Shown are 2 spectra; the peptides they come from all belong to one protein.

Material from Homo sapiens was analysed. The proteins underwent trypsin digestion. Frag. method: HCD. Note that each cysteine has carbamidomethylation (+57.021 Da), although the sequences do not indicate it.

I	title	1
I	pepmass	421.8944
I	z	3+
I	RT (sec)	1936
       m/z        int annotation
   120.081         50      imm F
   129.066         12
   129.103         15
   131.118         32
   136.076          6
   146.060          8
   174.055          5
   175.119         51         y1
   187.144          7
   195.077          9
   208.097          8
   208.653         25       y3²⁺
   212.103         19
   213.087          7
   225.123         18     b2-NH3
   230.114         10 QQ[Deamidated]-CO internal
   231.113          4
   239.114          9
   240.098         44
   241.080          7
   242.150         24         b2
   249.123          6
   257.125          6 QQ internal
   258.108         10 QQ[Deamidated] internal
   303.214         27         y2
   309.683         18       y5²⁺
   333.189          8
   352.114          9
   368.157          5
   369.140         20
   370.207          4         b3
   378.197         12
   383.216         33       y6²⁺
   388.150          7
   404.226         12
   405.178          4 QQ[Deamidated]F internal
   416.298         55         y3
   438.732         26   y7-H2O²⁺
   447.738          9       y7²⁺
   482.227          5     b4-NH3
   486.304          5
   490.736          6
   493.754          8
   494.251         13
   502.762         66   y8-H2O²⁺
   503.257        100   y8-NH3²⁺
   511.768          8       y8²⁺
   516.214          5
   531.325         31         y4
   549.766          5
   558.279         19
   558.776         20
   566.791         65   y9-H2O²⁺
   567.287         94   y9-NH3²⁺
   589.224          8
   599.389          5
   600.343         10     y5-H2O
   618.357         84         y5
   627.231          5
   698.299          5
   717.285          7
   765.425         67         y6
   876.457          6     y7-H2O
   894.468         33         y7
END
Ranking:
  IQQQ[Deamidated]FSDLKR [0.99]

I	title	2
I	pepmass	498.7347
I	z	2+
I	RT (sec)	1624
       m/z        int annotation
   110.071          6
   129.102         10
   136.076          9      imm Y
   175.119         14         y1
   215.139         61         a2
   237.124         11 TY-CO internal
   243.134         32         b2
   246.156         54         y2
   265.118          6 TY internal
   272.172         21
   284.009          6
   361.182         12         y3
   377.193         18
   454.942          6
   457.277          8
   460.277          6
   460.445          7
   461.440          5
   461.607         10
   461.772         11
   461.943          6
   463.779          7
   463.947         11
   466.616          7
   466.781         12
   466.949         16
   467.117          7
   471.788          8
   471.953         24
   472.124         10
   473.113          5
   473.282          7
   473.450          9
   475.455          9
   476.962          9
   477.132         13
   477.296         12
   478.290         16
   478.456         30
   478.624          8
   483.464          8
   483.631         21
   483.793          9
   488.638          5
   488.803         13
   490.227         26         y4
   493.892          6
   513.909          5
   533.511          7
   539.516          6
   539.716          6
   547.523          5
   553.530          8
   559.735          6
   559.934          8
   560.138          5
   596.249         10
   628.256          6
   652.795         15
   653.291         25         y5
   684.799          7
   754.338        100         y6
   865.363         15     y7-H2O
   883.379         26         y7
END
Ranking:
  LETYEN[Deamidated]AR [0.99]

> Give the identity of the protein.
Pre-mRNA-processing factor 6 (PRPF6, O94906).

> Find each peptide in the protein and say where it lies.
IQQQFSDLKR (138-147), LETYENAR (443-450).

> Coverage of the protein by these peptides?
2% (18 of 941 residues).